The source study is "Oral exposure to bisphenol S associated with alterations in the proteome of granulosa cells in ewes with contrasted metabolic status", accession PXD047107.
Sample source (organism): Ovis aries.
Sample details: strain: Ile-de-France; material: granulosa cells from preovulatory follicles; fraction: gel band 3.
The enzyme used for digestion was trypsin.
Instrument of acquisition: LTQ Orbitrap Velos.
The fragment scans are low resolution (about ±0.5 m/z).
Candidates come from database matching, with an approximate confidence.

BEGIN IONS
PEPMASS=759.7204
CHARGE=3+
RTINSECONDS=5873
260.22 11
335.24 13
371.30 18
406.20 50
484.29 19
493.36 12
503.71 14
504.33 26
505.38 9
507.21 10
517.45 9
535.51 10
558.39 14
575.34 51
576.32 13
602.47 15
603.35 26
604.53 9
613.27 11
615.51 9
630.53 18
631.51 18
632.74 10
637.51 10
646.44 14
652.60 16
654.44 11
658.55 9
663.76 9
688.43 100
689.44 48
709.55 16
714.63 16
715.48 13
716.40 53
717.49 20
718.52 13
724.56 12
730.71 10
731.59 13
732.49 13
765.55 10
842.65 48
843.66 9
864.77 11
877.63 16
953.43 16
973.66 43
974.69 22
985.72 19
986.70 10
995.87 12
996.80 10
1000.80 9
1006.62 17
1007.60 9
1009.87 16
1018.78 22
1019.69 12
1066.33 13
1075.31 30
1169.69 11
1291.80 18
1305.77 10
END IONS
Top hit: unknown
Observed mass: 2276.139 Da